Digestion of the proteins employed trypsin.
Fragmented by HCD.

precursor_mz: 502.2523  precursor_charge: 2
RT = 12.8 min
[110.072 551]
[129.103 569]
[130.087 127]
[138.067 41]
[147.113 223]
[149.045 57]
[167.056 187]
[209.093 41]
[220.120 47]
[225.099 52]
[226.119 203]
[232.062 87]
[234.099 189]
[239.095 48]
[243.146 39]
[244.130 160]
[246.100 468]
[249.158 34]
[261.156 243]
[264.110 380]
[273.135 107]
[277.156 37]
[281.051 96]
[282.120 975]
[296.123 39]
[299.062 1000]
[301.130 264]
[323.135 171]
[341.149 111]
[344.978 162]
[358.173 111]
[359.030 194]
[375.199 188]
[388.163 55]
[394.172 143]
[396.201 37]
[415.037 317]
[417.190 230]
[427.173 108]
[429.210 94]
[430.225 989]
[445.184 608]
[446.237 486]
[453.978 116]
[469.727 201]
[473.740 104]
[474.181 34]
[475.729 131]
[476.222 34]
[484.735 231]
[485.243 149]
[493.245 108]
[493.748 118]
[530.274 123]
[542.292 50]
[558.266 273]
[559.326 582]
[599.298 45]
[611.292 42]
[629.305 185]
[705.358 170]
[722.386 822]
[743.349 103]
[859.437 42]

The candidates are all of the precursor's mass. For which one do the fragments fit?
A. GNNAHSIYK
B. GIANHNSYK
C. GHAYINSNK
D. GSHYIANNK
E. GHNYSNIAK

D, namely GSHYIANNK. Matched b and y fragment ions: 2 for A, 4 for B, 4 for C, 14 for D and 2 for E.

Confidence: near certain
Marked peaks:
| m/z | ion |
|---|---|
| 110.07 | H immonium |
| 129.10 | y1-H2O |
| 130.09 | y1-NH3 |
| 147.11 | y1 |
| 225.10 | internal SH |
| 243.15 | y2-H2O |
| 244.13 | y2-NH3 |
| 249.16 | internal YI-CO |
| 261.16 | y2 |
| 264.11 | b3-H2O |
| 273.14 | internal HY-CO |
| 277.16 | internal YI |
| 282.12 | b3 |
| 301.13 | internal HY |
| 358.17 | y3-NH3 |
| 375.20 | y3 |
| 388.16 | internal SHY |
| 417.19 | a4 |
| 427.17 | b4-H2O |
| 429.21 | y4-NH3 |
| 430.23 | y7^2+ |
| 445.18 | b4 |
| 446.24 | y4 |
| 473.74 | y8^2+ |
| 493.25 | parent-H2O^2+ |
| 493.75 | parent-H2O^2+ isotope |
| 530.27 | a5 |
| 542.29 | y5-NH3 |
| 558.27 | b5 |
| 559.33 | y5 |
| 611.29 | b6-H2O |
| 629.31 | b6 |
| 705.36 | y6-NH3 |
| 722.39 | y6 |
| 743.35 | b7 |
| 859.44 | y7 |